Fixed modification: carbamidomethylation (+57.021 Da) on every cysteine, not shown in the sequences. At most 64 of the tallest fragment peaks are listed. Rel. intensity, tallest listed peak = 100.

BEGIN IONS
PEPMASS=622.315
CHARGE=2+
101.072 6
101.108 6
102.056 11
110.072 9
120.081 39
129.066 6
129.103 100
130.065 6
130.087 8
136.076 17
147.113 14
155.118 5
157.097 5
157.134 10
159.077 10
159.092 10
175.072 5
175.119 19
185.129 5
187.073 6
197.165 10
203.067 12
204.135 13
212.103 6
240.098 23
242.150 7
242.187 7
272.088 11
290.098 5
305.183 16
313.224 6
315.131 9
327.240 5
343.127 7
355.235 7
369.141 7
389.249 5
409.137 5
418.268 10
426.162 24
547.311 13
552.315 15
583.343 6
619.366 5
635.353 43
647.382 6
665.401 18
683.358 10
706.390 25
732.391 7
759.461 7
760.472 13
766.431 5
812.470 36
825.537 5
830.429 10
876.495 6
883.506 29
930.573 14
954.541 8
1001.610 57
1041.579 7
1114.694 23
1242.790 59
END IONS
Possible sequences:
#1 SDSAAFLYLTR, probability 90%
Theoretical neutral mass: 1242.6245 Da; Matched intensity: 26%; Bond coverage: 8 of 10; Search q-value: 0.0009; Source protein: NOT2/NOT3/NOT5 C-terminal domain-containing protein (Tb06.3A7.140, Q585G1); Species: Trypanosoma brucei; Measured neutral mass: 1242.615 Da; Residues the ladder does not order: S1-D2, L9-T10
Ion assignments:
ion	m/z
F immonium	120.081
Y immonium	136.076
a2	175.072
y1	175.119
b2	203.067
b3-H2O	272.088
b3	290.098
b4-H2O	343.127
y3	389.249
y4	552.315
y5-H2O	647.382
y5	665.401
y6	812.470
y7	883.506
y8	954.541
y9	1041.579

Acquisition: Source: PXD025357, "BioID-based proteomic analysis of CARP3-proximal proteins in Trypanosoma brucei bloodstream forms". The sample comes from Trypanosoma brucei. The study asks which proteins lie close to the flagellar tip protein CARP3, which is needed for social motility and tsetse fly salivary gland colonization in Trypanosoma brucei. BioID streptavidin enrichment; short SDS-PAGE single band, reduction, alkylation, in-gel trypsin digest; nanoLC C18 108 min gradient on Q Exactive, positive mode, top-12 data-dependent HCD. Recorded for this sample: material: cells; time: bloodstream form. Cleavage enzyme: trypsin. The instrument used was Q Exactive. Fragment m/z values are singly charged equivalents where a charge could be assigned, and as recorded otherwise.